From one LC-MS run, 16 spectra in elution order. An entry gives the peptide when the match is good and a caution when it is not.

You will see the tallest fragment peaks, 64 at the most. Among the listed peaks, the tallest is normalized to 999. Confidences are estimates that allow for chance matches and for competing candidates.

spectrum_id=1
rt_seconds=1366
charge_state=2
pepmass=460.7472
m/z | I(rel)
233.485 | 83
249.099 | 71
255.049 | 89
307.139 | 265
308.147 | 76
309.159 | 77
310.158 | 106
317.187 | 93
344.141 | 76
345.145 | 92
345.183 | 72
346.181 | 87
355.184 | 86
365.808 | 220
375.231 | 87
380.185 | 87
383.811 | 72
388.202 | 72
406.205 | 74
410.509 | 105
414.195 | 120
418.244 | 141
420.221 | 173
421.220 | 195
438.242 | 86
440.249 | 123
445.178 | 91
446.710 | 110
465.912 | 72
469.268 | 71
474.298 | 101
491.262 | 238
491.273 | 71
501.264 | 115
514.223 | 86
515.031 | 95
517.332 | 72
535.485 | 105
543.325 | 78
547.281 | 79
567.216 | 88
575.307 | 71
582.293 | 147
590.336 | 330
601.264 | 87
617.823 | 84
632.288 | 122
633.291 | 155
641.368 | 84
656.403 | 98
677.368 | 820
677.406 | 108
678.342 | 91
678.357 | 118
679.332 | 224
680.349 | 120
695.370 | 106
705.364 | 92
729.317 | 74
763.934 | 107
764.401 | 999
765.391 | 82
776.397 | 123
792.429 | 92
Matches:
1. (cam)-VSSVALC(cam)K | 85%
Fragment annotation: y2 at 307.139, y3 at 420.221, y4 at 491.262, b5 at 501.264, y5 at 590.336, y6 at 677.368, y7 at 764.401

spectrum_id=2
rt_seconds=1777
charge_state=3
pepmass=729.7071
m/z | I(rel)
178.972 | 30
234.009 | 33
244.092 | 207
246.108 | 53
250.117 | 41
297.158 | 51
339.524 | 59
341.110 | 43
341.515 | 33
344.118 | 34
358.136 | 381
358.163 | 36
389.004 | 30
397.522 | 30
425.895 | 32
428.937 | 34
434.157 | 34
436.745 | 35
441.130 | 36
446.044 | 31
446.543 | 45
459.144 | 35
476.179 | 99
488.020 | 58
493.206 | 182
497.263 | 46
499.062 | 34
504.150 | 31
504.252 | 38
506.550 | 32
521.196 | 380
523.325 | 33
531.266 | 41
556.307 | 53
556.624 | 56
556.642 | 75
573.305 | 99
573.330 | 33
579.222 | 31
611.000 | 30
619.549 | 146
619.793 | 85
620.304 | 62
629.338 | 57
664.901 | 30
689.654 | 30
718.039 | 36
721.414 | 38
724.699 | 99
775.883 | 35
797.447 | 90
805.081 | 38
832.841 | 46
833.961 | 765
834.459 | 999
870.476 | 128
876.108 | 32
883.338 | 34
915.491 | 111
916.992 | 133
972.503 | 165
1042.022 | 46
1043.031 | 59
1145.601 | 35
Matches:
1. DQNYPGAIAIHHPNVAE(cam)KR | 20%
2. DQNYPGAIAIHHPNVAEK(cam)R | 15%
Too few site-determining ions to place the modification firmly.
Fragment annotation for the first candidate: b2 at 244.092, b3-17 at 341.110, b3 at 358.136, a4 at 493.206, b4 at 521.196, internal PGAIAI at 523.325, y10^2 at 629.338, y12^2 at 721.414, y15^2 at 833.961, y15^2 13C at 834.459, y7 at 870.476, y16^2 at 915.491, y17^2 at 972.503

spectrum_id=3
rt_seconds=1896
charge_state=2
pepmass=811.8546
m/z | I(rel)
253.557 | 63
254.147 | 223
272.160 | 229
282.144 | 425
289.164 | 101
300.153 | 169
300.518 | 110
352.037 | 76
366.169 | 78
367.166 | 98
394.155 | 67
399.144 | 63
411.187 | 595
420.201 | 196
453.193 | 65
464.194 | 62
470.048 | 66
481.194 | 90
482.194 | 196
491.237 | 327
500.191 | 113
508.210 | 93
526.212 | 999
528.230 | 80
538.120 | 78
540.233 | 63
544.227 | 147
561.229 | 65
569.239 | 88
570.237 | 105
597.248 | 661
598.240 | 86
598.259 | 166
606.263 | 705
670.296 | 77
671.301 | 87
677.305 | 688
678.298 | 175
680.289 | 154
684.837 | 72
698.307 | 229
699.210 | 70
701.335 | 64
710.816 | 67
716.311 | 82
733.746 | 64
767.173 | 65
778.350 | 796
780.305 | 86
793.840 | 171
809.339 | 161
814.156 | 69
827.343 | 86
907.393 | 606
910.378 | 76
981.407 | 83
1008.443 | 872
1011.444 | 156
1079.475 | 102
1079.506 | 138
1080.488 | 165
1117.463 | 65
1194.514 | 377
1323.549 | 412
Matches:
1. E(cam)LEDATETADAMNR | 30%
2. (cam)-ELEDATETADAMNR | 25%
Too few site-determining ions to place the modification firmly.
Fragment annotation for the first candidate: a2 at 272.160, b2-18 at 282.144, y2 at 289.164, b2 at 300.153, b3-18 at 411.187, y3 at 420.201, y4 at 491.237, b4-18 at 526.212, y10^2 at 540.233, b4 at 544.227, b5-18 at 597.248, y5 at 606.263, y6 at 677.305, b6-18 at 698.307, b6 at 716.311, y7 at 778.350, b7-18 at 827.343, y8 at 907.393, y9 at 1008.443, y10 at 1079.475, y11 at 1194.514, y12 at 1323.549

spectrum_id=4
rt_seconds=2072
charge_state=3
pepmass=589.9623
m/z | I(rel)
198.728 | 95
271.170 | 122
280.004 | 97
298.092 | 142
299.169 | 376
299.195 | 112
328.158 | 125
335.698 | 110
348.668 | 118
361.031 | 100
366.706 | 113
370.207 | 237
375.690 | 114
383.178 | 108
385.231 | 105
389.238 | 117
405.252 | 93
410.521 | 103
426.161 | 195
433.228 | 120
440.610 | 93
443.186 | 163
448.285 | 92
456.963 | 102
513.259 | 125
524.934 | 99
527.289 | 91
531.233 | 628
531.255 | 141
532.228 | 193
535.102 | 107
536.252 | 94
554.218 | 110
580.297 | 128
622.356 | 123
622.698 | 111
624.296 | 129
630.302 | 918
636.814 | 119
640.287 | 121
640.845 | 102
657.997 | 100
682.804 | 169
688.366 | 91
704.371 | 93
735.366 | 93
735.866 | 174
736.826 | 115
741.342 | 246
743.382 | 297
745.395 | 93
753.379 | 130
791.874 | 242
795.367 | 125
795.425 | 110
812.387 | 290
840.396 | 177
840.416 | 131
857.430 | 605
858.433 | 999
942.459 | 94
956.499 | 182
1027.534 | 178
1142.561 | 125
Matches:
1. (cam)-LQAQQDAVNIVC(cam)HSK | 70%
Fragment annotation: b2 at 299.169, b3 at 370.207, internal AQQD at 443.186, y4 at 531.233, y5 at 630.302, y13^2 at 735.366, b6 at 741.342, y6 at 743.382, b7-17 at 795.367, b7 at 812.387, y7-17 at 840.396, y7 at 857.430, y8 at 956.499, y9 at 1027.534, y10 at 1142.561

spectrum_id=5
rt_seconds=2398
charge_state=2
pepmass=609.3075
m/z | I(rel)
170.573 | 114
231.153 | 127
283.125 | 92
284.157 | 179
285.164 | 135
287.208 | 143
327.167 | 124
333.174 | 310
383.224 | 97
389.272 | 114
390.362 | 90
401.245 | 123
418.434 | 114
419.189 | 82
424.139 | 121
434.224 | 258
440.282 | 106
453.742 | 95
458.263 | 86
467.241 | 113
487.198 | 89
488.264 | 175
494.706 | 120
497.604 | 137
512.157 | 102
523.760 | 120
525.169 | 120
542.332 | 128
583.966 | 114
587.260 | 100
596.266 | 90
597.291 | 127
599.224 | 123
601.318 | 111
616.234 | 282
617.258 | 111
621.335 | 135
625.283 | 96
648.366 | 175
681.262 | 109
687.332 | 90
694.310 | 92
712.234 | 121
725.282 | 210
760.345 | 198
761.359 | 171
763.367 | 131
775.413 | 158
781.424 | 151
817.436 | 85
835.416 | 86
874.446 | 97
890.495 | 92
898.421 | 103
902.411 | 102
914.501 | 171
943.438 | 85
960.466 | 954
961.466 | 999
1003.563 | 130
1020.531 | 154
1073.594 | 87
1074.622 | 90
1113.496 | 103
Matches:
1. (cam)-SISLYYTGEK | 70%
Fragment annotation: b3-18 at 327.167, y3 at 333.174, y4 at 434.224, b4 at 458.263, y5 at 597.291, b5 at 621.335, y6 at 760.345, y8-17 at 943.438, y8 at 960.466, y8 13C at 961.466

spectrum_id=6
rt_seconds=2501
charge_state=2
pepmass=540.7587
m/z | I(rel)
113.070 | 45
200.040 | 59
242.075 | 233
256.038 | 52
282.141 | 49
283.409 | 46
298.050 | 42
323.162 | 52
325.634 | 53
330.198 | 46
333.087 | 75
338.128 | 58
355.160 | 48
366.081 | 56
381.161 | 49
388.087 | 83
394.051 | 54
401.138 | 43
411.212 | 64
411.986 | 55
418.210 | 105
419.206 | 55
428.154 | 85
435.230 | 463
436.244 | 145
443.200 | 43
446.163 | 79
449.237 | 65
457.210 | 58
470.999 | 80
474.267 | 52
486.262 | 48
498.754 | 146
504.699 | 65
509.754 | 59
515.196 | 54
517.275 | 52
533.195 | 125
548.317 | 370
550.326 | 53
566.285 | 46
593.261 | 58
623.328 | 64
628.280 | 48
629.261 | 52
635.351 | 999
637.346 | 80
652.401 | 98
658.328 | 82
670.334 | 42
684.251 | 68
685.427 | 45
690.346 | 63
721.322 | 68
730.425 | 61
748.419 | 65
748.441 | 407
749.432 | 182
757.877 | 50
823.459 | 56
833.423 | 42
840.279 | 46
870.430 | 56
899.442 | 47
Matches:
1. (cam)-DC(cam)LSIPYR | 90%
Fragment annotation: b2 at 333.087, y3-17 at 418.210, b3-18 at 428.154, y3 at 435.230, b3 at 446.163, b4-18 at 515.196, b4 at 533.195, y4 at 548.317, b5-18 at 628.280, y5 at 635.351, y6-18 at 730.425, y6 at 748.441

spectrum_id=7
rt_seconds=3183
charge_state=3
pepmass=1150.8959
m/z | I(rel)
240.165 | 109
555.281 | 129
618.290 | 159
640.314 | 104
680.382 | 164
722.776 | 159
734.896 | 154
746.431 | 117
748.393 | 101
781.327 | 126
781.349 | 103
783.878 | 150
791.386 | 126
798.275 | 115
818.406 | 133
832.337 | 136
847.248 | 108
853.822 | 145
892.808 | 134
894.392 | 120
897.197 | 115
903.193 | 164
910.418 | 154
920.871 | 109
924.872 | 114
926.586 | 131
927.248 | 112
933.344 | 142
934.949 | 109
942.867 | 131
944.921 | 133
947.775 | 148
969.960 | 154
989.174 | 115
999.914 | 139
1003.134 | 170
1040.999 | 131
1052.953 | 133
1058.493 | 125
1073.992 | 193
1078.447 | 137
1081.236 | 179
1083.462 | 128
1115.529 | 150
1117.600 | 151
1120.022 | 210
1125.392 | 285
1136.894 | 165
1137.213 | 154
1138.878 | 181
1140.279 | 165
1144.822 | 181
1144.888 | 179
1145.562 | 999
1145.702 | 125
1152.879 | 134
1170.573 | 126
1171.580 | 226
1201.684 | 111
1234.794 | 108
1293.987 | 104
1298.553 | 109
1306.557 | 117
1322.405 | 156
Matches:
1. QSSGLYSLSSVVSVTSSSQPVTC(cam)NVAH(cam)PATNTK | 30%
Fragment annotation: y10^2 at 555.281, b6-18 at 618.290, y14^2 at 783.878, b8-18 at 818.406, y17^2 at 934.949, y18-17^2 at 969.960, precursor-18^3 at 1144.888, y22^2 at 1171.580

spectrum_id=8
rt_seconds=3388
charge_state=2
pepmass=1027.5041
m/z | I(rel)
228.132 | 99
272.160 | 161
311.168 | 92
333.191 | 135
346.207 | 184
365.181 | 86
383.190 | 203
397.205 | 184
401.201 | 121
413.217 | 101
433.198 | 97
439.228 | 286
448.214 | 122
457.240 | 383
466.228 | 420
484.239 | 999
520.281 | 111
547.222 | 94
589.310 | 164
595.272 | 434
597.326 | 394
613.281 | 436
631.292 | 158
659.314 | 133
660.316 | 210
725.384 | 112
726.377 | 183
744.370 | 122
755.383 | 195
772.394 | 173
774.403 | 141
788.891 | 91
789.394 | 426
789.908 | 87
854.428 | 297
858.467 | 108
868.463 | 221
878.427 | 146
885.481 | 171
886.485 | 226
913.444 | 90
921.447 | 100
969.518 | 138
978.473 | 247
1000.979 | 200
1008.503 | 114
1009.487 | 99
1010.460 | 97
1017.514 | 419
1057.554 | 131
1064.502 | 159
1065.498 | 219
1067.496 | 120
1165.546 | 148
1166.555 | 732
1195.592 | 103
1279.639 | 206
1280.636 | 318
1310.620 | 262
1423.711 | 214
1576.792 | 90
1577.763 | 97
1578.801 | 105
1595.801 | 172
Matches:
1. (cam)-ELTTEIDNNIEQISSYK | 70%
Fragment annotation: a2 at 272.160, b3-18 at 383.190, y3 at 397.205, b3 at 401.201, y4-18 at 466.228, y4 at 484.239, y5 at 597.326, b5-18 at 613.281, b5 at 631.292, y6 at 725.384, b6-18 at 726.377, b6 at 744.370, y7 at 854.428, y10 at 1195.592, y11 at 1310.620, y12 at 1423.711

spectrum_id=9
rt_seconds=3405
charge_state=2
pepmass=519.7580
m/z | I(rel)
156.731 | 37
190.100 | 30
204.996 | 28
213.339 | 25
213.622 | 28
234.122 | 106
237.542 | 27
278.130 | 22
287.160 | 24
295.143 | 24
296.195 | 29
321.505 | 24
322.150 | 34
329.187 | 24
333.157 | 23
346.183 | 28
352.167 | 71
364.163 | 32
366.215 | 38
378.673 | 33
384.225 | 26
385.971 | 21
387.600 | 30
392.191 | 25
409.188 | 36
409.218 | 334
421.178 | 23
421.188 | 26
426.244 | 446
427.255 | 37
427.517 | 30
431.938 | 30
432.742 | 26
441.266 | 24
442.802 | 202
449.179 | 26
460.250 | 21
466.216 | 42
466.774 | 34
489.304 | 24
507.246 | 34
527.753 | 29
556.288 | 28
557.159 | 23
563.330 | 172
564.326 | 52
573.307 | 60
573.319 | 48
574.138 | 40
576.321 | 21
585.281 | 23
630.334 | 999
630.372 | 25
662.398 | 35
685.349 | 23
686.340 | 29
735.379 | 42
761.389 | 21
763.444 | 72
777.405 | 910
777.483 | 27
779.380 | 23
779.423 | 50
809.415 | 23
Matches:
1. (cam)-GFFGFPGPR | 70%
Fragment annotation: a2 at 234.122, y5^2 at 287.160, internal FF at 295.143, y3 at 329.187, internal FFG at 352.167, b3 at 409.188, y4-17 at 409.218, y4 at 426.244, b4 at 466.216, y5-17 at 556.288, y5 at 573.319, y6 at 630.334, y7 at 777.405

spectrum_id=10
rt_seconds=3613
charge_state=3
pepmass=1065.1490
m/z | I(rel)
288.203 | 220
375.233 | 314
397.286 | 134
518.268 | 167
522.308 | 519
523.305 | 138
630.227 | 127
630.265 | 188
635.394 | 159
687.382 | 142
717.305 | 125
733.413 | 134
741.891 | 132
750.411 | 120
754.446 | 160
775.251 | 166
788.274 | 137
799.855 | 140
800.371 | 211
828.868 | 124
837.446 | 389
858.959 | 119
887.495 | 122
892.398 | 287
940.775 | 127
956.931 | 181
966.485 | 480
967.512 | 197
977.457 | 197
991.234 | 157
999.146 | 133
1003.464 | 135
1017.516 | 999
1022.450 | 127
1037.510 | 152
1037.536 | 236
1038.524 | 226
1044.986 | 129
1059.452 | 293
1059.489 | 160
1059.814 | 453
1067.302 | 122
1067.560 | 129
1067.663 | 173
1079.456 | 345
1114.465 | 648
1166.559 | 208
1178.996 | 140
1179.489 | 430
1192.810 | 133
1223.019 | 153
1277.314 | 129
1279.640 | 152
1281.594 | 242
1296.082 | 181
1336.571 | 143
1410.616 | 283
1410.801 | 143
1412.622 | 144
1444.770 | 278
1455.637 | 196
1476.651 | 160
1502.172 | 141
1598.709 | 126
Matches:
1. ALVLDC(cam)H(cam)YPEDEVGQEDEAESDIFSIR | 25%
2. (cam)-ALVLDC(cam)HYPEDEVGQEDEAESDIFSIR | 25%
3. ALVLDC(cam)HYPE(cam)DEVGQEDEAESDIFSIR | 5%
4. ALVLDC(cam)HYPEDE(cam)VGQEDEAESDIFSIR | 5%
Too few site-determining ions to place the modification firmly.
Fragment annotation for the first candidate: y2 at 288.203, y3 at 375.233, b4 at 397.286, y4 at 522.308, y5 at 635.394, y6 at 750.411, b13^2 at 799.855, y7 at 837.446, b15^2 at 892.398, b16^2 at 956.931, y8 at 966.485, y9 at 1037.536, precursor-17^3 at 1059.489, b19^2 at 1114.465, y10 at 1166.559, b20^2 at 1178.996, y11 at 1281.594, b23^2 at 1336.571, y12 at 1410.616, y24^2 at 1455.637, b13 at 1598.709

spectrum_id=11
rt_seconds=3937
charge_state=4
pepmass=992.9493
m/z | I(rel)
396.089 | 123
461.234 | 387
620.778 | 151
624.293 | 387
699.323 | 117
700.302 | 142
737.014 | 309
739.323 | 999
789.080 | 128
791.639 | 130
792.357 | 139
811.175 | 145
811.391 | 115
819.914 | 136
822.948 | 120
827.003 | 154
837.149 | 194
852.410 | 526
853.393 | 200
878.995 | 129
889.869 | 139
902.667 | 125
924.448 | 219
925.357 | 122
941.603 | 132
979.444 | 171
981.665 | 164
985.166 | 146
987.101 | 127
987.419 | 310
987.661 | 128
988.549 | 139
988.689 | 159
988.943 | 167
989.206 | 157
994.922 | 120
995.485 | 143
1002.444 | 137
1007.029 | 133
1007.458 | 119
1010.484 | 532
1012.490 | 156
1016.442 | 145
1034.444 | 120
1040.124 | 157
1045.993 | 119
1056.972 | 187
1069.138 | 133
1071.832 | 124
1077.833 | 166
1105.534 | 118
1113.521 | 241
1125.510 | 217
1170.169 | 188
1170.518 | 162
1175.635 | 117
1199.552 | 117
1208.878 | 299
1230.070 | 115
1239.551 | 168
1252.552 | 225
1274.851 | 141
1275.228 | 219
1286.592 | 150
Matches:
1. (cam)-DDKPVNC(cam)HQYDGLVELATIC(cam)ALC(cam)NDSALDYNEAK | 25%
2. DDKPVNC(cam)H(cam)QYDGLVELATIC(cam)ALC(cam)NDSALDYNEAK | 10%
Too few site-determining ions to place the modification firmly.
Fragment annotation for the first candidate: y4 at 461.234, y5 at 624.293, y12^2 at 700.302, y6 at 739.323, y14^2 at 792.357, y7 at 852.410, y17^2 at 979.444, b25^3 at 987.101, precursor-17^4 at 988.689, precursor-17^4 13C at 988.943, y9 at 1010.484, b18^2 at 1056.972, b19^2 at 1113.521, y10 at 1125.510, b30^3 at 1170.169, y11 at 1239.551

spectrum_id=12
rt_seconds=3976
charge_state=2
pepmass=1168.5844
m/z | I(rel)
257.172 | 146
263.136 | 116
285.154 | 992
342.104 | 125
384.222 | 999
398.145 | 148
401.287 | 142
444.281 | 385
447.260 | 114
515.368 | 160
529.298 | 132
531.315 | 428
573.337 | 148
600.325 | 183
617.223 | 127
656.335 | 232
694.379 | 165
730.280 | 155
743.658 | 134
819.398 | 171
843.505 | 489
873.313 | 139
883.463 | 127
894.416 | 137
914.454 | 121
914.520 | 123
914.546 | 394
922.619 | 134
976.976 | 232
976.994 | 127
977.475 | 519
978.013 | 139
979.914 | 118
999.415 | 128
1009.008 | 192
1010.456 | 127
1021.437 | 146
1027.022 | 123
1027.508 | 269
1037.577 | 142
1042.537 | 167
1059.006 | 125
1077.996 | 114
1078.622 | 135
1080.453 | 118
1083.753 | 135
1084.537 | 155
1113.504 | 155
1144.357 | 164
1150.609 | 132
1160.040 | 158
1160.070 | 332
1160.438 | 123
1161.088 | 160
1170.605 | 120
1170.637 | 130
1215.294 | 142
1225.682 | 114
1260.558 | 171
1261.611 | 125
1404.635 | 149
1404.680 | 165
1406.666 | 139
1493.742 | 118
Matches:
1. (cam)-VQVPNC(cam)DEIFYAGTGNLLLR | 40%
Fragment annotation: b2 at 285.154, b3 at 384.222, y3 at 401.287, y8 at 843.505, y9 at 914.546, y17^2 at 976.976, y17^2 13C at 977.475, b8 at 999.415, precursor-17^2 at 1160.070

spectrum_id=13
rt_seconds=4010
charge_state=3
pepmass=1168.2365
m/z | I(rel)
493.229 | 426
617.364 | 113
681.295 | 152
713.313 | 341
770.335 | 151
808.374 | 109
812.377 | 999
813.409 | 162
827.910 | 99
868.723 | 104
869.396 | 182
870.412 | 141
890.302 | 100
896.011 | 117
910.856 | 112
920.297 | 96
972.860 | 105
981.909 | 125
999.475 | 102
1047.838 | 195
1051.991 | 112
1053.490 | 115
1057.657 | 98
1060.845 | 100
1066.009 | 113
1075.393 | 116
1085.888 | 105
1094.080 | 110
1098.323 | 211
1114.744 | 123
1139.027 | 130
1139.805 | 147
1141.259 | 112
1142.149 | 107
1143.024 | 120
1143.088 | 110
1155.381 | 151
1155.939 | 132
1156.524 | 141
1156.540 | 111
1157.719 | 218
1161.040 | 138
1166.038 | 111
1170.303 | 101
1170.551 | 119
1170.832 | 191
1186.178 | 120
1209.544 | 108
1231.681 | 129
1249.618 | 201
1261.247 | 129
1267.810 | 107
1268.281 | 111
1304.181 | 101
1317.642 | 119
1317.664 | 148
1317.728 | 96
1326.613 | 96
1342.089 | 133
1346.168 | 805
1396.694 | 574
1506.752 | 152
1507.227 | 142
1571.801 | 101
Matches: not identified

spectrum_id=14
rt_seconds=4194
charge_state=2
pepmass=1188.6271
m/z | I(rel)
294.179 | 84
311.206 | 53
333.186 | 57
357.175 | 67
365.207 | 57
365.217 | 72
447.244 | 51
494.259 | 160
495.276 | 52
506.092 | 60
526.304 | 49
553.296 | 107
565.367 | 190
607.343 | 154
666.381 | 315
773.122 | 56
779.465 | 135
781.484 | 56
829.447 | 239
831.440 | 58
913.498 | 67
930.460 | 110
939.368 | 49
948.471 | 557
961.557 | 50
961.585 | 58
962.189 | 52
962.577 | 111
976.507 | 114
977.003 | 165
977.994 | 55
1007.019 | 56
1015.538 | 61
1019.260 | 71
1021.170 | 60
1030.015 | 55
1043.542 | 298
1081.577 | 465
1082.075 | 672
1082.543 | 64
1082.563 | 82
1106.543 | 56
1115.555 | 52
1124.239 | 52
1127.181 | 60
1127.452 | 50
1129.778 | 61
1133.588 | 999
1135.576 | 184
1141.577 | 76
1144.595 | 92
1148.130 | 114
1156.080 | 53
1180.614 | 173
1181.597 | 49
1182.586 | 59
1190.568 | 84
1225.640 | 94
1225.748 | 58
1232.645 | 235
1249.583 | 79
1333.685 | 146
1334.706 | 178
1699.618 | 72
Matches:
1. DVPIGAIIC(triox)ITVGKPEDIEAFK | 90%
Fragment annotation: y2 at 294.179, y3 at 365.217, y4 at 494.259, b6 at 553.296, internal PIGAII at 565.367, y5 at 607.343, b7 at 666.381, b8 at 779.465, b9 at 930.460, y8 at 948.471, y18^2 at 976.507, y18^2 13C at 977.003, b10 at 1043.542, y20^2 at 1081.577, y20^2 13C at 1082.075, b21-18^2 at 1106.543, b21^2 at 1115.555, y10 at 1133.588, b11 at 1144.595, b12-18 at 1225.640, y11 at 1232.645, y12 at 1333.685

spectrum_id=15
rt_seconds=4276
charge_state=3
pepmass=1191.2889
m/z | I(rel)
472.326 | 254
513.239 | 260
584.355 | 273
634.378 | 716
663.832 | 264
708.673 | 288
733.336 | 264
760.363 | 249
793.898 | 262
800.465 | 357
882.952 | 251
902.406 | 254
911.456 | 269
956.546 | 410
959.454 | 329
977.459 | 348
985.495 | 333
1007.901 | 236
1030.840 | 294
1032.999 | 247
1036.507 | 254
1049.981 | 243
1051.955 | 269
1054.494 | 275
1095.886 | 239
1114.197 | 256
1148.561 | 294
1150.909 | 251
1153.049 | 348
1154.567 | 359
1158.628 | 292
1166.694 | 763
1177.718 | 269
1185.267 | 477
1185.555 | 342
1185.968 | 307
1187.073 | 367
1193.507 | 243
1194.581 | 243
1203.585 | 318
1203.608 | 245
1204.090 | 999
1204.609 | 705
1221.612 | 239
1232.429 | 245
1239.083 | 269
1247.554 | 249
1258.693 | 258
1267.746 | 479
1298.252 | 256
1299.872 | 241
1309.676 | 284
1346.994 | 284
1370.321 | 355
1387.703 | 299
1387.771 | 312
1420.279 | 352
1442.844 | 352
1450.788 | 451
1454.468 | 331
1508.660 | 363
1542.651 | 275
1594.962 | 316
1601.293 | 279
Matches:
1. (cam)-VAAHFGATDLDVANFYVSQLQTPIGVQAEALLR | 25%
Fragment annotation: y4 at 472.326, y12^2 at 634.378, b15^2 at 793.898, y7 at 800.465, y9 at 956.546, b18-18^2 at 959.454, b21^2 at 1153.049, y11 at 1166.694, precursor-18^3 at 1185.267, b22-18^2 at 1194.581, b22^2 at 1203.585, y12 at 1267.746

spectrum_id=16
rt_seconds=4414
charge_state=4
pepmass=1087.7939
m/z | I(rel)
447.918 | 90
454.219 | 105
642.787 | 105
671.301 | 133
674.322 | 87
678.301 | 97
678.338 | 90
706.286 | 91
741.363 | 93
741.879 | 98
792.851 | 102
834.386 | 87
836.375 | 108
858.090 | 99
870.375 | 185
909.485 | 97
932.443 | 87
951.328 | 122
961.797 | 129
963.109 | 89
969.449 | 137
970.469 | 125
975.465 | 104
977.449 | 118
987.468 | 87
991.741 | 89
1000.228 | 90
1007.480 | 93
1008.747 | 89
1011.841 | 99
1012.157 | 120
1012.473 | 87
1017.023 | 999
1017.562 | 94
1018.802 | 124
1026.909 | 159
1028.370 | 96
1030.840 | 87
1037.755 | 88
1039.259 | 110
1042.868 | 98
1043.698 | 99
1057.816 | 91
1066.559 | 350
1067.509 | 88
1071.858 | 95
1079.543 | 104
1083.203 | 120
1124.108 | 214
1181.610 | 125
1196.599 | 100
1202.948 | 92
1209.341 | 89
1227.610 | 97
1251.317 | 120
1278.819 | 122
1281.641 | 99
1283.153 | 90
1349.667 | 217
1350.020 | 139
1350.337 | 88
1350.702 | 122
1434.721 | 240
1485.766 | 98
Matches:
1. (cam)-GSTPEAAAQVVQWVSFADSDIVPPASTWVFPTLGIMHHNK | 35%
Fragment annotation: b7 at 671.301, b10 at 969.449, y18^2 at 1017.023, y19^2 at 1066.559, b12 at 1196.599, y32^3 at 1202.948, y23^2 at 1281.641

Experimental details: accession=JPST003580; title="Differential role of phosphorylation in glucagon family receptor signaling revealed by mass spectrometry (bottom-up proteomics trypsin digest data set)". The sample was obtained from Homo sapiens. Experimental condition: strain: FreeStyle 293-F; material: cells; treatment: vehicle (DMSO); time: 10 min. Digestion of the proteins employed trypsin.